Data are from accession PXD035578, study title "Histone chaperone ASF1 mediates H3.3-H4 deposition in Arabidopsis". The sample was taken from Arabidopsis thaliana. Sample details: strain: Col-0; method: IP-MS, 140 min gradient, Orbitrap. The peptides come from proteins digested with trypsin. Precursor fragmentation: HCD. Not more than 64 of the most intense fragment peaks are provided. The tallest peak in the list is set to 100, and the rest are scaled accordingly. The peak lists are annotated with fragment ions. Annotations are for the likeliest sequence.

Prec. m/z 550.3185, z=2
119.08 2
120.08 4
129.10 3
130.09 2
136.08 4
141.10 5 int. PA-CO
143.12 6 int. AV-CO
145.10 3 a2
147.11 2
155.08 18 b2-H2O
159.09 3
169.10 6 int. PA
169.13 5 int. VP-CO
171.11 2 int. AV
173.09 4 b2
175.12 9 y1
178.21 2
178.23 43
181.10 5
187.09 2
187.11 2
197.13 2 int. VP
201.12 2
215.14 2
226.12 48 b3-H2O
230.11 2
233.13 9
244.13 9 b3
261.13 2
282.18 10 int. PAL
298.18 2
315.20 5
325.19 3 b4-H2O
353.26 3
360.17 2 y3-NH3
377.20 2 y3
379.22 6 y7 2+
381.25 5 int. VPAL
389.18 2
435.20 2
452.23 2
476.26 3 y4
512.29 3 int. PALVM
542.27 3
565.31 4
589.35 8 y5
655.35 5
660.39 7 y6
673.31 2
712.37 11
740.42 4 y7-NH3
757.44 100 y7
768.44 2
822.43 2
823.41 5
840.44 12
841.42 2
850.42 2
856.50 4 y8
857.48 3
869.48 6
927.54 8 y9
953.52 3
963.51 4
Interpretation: ATAVPALVMAR (prob. 99%)
Modifications: none
Formula: C48H86N14O13S
Theoretical neutral mass: 1098.6219 Da
Error: +0.5 ppm
Bond coverage: 8 of 10
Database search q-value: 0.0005
Observed mass: 1098.622 Da
Peptide ends: one end was not made by the enzyme
Order not shown by the fragments: A1-T2, M9-A10